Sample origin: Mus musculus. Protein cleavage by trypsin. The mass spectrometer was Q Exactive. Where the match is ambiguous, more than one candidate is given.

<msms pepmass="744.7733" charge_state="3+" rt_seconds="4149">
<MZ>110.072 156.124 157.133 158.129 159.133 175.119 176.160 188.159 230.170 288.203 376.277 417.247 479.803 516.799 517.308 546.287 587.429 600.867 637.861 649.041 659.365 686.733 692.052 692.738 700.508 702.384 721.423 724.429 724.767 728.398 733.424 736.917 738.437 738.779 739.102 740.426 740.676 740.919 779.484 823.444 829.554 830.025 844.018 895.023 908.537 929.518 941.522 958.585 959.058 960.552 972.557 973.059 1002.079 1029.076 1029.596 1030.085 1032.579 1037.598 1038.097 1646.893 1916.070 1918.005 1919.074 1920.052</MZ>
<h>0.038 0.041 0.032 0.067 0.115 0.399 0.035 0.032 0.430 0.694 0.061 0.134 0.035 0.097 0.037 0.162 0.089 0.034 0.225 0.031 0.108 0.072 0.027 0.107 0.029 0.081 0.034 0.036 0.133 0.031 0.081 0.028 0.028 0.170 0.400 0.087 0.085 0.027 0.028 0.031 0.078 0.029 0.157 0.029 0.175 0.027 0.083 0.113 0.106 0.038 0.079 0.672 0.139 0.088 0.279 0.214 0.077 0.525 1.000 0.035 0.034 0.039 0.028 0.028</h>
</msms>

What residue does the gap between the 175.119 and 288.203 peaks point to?
The spacing comes out at 113.084. That corresponds to leucine or isoleucine (L/I), residue mass 113.084.

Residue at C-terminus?
R = arginine.

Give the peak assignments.
y1 (175.119) | intact tag (230.170) | y2 (288.203) | y3 (417.247) | b4++ (479.803) | y6++ (516.799) | y4 (546.287) | b1 (587.429) | b6++ (600.867) | y8++ (637.861) | b2 (700.508) | y9++ (702.384) | precursor-H2O+++ (738.779) | precursor-NH3+++ (739.102) | b7++ (779.484) | y11++ (823.444) | b3 (829.554) | b8++ (844.018) | b9++ (908.537) | b4 (958.585) | b10++ (973.059) | b11++ (1029.596) | y6 (1032.579)

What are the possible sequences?
[+229.1629]-K[+229.1629]LEELEK[+229.1629]EEELR
How sure: 99%

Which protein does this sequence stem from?
GTP-binding protein 4 (Gtpbp4, Q99ME9), residues 449 to 460.

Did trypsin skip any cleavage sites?
2 (after K1 and K7).

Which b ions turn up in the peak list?
b1, b2, b3, b4, b6, b7, b8, b9, b10 and b11.

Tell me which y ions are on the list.
y1, y2, y3, y4, y6, y8, y9 and y11.